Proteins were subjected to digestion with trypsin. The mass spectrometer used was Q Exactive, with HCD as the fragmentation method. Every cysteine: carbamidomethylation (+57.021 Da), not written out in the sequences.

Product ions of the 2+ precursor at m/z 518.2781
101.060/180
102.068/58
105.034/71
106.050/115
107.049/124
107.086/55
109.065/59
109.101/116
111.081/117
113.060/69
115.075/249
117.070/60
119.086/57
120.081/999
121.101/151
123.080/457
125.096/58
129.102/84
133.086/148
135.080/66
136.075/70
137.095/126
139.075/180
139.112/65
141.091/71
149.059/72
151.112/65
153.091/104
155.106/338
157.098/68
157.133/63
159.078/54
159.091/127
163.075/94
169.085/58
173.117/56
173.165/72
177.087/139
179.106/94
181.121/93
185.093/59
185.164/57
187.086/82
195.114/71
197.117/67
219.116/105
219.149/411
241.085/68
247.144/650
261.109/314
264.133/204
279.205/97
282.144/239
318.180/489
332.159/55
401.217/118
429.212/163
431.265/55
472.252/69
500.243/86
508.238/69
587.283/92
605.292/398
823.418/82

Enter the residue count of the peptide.
A total of 10 residues.

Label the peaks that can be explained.
106.050: y(1) | 120.081: imm(F) | 159.078: y(2)-18 | 177.087: y(2) | 219.149: a(2) | 247.144: b(2) | 264.133: int(PPS-18) | 282.144: int(PPS) | 318.180: b(3) | 332.159: int(PSF) | 429.212: int(PPSF) | 431.265: b(4) | 508.238: y(5) | 587.283: y(6)-18 | 605.292: y(6)

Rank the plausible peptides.
VFAIPPSFAS
Assignment confidence: firm, 99%
Competing matches: -

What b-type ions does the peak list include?
b2, b3 and b4.

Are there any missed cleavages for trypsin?
It has none.

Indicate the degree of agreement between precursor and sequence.
The theoretical value, m/z 518.2791, yields a relative error of -2.0 ppm.

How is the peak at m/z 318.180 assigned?
m/z 318.180 is labelled b(3), which refers to the first 3 residues (VFA), charge 1+.